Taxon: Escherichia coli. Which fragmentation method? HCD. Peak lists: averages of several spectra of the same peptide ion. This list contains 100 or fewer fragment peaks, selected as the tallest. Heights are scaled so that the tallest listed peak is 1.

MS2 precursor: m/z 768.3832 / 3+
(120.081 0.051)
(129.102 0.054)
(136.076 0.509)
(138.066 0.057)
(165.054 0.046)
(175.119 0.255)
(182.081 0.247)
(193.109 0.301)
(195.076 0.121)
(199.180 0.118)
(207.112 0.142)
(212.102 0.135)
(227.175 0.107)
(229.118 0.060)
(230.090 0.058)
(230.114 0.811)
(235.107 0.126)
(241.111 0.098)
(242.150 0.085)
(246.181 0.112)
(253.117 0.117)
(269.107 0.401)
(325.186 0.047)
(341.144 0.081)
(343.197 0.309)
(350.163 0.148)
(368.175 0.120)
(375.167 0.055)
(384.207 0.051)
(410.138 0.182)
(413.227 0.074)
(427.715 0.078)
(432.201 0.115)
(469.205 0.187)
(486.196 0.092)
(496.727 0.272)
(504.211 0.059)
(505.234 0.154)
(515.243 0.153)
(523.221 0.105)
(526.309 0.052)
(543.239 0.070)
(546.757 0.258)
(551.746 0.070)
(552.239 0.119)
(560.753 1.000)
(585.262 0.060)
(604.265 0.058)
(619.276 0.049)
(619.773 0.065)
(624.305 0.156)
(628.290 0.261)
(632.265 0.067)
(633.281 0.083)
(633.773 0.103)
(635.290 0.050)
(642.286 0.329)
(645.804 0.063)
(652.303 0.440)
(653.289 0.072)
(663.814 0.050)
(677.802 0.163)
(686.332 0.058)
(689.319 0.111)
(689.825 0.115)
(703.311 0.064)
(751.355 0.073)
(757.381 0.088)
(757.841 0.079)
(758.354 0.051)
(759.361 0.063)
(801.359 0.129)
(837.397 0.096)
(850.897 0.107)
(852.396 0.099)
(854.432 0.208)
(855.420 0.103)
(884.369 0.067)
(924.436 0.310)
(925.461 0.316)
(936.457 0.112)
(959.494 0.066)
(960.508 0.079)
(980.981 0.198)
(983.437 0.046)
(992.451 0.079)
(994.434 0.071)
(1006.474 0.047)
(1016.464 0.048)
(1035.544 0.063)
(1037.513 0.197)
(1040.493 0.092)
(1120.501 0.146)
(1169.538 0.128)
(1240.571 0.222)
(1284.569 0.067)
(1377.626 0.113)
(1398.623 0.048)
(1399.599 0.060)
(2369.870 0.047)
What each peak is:
y1	175.119
y3	413.227
y3(2+)	207.112
y4	526.309
y5	686.332
y6	757.381
y7	854.432
y7(2+)	427.715
y8	925.461
y9	1040.493
y10	1169.538
y10(2+)	585.262
y11	1240.571
y12	1377.626
y12(2+)	689.319
y13(2+)	757.841
y14(2+)	801.359
y15(2+)	850.897
y16(2+)	924.436
y17(2+)	980.981
y18(2+)	1037.513
b2	230.114
b3	343.197
b12(2+)	689.825
y7-NH3	837.397
b2-H2O	212.102
b3-H2O	325.186
internal C(cam)IT	375.167
imm(F)	120.081
y13(2+) M+1	758.354
y7 M+1	855.420
Candidate peptides:
1) TQLLFVSHHAEDAPAC(cam)ITHR, probability 99%
Intensity explained: 34% | Residues the ladder does not order: T1-Q2, T18-H19